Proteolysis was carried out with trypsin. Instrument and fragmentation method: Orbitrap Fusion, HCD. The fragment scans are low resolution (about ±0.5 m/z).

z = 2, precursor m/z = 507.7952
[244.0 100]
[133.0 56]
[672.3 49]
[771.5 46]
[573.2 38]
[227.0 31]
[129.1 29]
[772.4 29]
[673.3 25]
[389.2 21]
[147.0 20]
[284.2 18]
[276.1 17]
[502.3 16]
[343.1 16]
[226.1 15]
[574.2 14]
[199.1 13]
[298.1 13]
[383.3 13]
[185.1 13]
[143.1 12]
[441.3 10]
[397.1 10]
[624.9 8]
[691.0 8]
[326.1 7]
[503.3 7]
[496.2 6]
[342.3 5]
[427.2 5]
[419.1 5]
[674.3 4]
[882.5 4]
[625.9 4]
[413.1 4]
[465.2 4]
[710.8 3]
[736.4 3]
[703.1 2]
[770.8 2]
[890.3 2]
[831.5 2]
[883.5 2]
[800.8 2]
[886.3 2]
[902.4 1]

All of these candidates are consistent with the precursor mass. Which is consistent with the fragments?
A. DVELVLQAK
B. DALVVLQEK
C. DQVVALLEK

The answer is C.

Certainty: very strong, 99%
Identified fragments: 147.0 y1; 276.1 y2; 389.2 y3; 502.3 y4; 573.2 y5; 672.3 y6; 771.5 y7; 244.0 b2; 343.1 b3; 129.1 y1-H2O; 882.5 y8-NH3; 441.3 y8-H2O 2+; 226.1 b2-H2O; 227.0 b2-NH3; 326.1 b3-NH3; 496.2 b5-NH3; 503.3 y4 13C; 574.2 y5 13C; 673.3 y6 13C; 772.4 y7 13C; 883.5 y8-NH3 13C